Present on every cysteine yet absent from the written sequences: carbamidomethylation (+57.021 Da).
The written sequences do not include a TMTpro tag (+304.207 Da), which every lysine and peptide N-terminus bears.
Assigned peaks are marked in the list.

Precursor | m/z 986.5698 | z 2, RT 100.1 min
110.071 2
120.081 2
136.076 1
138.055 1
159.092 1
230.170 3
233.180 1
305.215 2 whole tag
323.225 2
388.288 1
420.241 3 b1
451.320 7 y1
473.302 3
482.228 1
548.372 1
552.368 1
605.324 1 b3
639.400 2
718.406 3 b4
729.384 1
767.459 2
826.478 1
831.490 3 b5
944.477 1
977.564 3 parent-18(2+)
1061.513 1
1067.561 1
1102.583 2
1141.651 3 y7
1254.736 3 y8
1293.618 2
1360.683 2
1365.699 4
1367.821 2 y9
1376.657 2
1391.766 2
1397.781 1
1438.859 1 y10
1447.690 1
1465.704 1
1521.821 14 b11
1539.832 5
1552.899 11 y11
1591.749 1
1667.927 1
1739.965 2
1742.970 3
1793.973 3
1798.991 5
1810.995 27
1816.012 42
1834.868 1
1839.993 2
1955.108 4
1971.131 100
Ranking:
#1 DNALLAQLIQDK with a sodium ion in place of a proton (+21.982 Da); the site is not settled [fairly confident, 90%]
Protein: Syntaxin-binding protein 1 (Stxbp1, P61765)
Protein positions: 197-208

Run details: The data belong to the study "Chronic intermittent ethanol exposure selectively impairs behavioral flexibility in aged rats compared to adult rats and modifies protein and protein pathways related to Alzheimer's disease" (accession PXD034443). Source organism: Rattus norvegicus. Sample conditions: material: hippocampus; time: young adult (8 weeks old at start); tmt mix: ethanol gavage and water gavage rats; fraction: 8. Proteins were digested with trypsin. Acquisition instrument: Q Exactive HF.